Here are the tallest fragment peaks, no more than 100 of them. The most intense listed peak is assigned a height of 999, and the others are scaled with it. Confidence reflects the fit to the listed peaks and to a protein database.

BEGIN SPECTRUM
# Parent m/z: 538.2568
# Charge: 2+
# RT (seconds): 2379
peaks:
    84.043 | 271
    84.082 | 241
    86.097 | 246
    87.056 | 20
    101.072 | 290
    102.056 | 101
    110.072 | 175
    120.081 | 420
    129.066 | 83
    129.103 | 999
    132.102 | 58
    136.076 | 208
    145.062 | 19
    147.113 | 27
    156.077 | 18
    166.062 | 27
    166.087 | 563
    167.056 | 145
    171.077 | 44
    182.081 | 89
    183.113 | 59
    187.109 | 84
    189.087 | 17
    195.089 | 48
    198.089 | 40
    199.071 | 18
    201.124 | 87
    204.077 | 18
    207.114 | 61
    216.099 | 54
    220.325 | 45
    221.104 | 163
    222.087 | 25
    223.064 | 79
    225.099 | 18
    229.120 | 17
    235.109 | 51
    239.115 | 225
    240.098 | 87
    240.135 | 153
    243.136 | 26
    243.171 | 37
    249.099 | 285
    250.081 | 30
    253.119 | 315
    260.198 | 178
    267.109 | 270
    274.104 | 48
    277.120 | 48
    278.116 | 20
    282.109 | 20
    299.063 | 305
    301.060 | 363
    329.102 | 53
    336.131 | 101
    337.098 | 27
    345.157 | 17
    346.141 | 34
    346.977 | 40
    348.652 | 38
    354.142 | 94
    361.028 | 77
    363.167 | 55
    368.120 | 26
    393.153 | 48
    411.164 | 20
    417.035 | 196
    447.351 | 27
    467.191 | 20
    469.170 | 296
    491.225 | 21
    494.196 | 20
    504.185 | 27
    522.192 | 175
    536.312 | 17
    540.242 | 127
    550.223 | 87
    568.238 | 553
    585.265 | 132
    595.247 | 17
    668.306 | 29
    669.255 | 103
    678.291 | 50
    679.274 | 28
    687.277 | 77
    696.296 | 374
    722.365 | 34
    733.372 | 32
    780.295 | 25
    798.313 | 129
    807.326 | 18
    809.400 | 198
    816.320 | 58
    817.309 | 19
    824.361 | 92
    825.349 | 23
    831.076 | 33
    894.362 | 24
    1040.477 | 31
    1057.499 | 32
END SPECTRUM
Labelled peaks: 132.102 y1; 260.198 y2; 536.312 y4; 809.400 y7; 267.109 b2; 354.142 b3; 411.164 b4; 687.277 b6; 816.320 b7; 243.171 y2-17; 249.099 b2-18; 336.131 b3-18; 393.153 b4-18; 522.192 b5-18; 798.313 b7-18; 102.056 a1; 239.115 a2; 274.104 internal SGE; 84.043 imm(E-18); 84.082 imm(K-17); 86.097 imm(L/I); 110.072 imm(H); 120.081 imm(F)
Match: EHSGEFEKI (very strong, 99%)
Precursor mass error: +0.8 ppm
Intensity explained: 31%
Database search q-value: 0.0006
Protein: Deoxyribonuclease TATDN3 (TATDN3, Q17R31)
Residues: 44-52
Taxon: Homo sapiens
Probably mixed in: THDDVQQSF (2+, m/z 538.74): 166.087 y1; 253.119 y2; 469.170 b4; 568.238 b5; 696.296 b6; 824.361 b7

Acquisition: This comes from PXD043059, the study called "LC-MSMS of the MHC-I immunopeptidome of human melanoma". The sample was taken from Homo sapiens. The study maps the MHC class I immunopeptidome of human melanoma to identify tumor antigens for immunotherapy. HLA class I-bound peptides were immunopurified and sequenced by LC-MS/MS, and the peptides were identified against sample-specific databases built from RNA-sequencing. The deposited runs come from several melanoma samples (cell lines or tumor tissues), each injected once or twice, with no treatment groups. Conditions of this sample: extract: MHC class I immunoprecipitated peptides. Protease digestion: not performed. For these measurements the instrument was orbitrap.